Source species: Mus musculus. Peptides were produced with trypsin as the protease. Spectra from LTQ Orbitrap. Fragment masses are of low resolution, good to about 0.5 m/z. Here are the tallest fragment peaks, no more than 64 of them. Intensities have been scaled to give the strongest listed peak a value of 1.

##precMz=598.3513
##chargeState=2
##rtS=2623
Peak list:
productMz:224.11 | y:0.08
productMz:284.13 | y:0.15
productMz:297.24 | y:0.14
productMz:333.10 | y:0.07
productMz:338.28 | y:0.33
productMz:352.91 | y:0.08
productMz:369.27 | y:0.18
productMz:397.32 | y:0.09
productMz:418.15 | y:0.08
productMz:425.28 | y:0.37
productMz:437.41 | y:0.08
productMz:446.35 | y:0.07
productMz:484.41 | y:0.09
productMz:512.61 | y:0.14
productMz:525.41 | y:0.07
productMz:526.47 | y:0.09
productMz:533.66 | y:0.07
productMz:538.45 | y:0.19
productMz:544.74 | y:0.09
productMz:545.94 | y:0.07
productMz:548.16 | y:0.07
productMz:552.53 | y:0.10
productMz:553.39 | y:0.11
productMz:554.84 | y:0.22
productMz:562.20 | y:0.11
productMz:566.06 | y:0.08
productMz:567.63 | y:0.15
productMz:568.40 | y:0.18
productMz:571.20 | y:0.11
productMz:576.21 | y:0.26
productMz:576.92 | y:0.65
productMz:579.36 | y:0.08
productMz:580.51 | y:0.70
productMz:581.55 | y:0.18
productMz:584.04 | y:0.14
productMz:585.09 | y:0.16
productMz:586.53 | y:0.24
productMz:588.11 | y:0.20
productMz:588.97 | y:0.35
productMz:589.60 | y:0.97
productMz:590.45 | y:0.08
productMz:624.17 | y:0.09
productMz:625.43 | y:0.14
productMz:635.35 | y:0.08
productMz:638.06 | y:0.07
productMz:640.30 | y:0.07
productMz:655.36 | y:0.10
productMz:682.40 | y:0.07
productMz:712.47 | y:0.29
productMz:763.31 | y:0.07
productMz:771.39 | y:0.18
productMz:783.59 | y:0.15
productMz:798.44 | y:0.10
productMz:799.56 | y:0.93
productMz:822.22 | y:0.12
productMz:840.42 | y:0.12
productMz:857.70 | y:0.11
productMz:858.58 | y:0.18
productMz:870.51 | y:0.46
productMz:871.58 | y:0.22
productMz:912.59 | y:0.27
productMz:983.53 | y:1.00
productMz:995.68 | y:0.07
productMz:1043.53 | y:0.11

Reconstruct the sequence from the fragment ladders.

Converting the precursor at m/z 598.3513 (2+) to neutral mass gives 1194.688 Da.

y-ion ladder, read starting at the C-terminus, from H2O plus a proton (19.018):
y ion 224.11: +205.09 = a stretch of undetermined residues
y ion 338.28: +114.17 = N
y ion 425.28: +87.00 = S
y ion 538.45: +113.17 = L/I
y ion 625.43: +86.98 = S
y ion 712.47: +87.04 = S
y ion 799.56: +87.09 = S
y ion 912.59: +113.03 = L/I
y ion 983.53: +70.94 = A
How far from the last y ion to MH+? 212.17 = possibly D + P, or L/I + V (order not shown)

b ladder, starting at 1.007 for a proton, read from the N-terminus:
b ion 284.13: +283.12 = possibly P + W (order not shown)
b ion 397.32: +113.19 = L/I
b ion 484.41: +87.09 = S
b ion 771.39: +286.98 = possibly M + R, or T + W (order not shown)
b ion 858.58: +87.19 = S
b ion 1043.53: +184.95 = possibly A + N, or G + K/Q (order not shown)
(MH+ - H2O) less the final b ion: 134.15 = a stretch of undetermined residues

Joining the ladders at b 1043.53 and y 224.11: 70.94 = A

So far the sequence reads <gap 212.17>ALSSSLSNA<gap 134.15>, with masses in place of the unread parts. Mass does not tell L from I, so L stands for either.

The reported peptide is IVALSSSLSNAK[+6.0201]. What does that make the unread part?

The gap of 212.17 is IV, calculated 212.152.
The gap of 134.15 is K[+6.0201], calculated 134.115.
Whole peptide: calculated 1194.692 Da, measured 1194.688.

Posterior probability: 0.99
Interpreted peaks: 224.11 [y2], 284.13 [b3], 338.28 [y3], 369.27 [a4], 397.32 [b4], 425.28 [y4], 484.41 [b5], 538.45 [y5], 553.39 [b6-H2O], 589.60 [precursor-H2O++], 625.43 [y6], 640.30 [b7-H2O], 712.47 [y7], 771.39 [b8], 799.56 [y8], 858.58 [b9], 912.59 [y9], 983.53 [y10], 1043.53 [b11]